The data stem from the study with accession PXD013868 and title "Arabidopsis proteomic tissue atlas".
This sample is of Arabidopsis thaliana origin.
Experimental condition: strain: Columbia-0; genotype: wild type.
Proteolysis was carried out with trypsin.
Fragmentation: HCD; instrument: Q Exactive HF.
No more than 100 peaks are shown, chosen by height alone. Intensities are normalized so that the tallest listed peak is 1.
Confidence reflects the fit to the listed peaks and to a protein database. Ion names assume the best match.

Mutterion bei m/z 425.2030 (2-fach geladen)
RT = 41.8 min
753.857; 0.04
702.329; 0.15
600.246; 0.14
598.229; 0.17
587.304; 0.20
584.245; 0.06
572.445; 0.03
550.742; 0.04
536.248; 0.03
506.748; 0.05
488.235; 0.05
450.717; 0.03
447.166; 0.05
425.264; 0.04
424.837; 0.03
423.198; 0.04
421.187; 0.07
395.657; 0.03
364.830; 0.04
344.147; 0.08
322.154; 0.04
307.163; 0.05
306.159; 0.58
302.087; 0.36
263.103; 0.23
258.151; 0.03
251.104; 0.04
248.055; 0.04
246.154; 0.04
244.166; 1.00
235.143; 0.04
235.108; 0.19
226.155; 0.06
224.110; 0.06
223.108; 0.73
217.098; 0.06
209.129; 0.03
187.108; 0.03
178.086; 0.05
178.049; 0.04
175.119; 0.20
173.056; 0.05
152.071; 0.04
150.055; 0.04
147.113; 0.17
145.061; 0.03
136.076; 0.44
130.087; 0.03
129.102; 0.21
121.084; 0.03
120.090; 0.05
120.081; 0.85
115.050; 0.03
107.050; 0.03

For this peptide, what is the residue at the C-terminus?
The residue is lysine (K).

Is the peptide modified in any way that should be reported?
Nope.

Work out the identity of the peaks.
147.113 = y1 +K; 244.166 = y2 +P; 488.235 = y4 +ED; 587.304 = y5 +V; 702.329 = y6 +D; 263.103 = b2 +FD; 129.102 = y1-H2O; 130.087 = y1-NH3; 226.155 = y2-H2O; 235.108 = a2; 344.147 = int. DVE; 120.081 = Imm-F; 121.084 = Imm-F isotope

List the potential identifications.
  FDVEDPK [0.98]

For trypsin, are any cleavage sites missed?
None were missed.

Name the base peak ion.
At m/z 244.166: y2, corresponding to the last 2 residues (PK), charge 1+.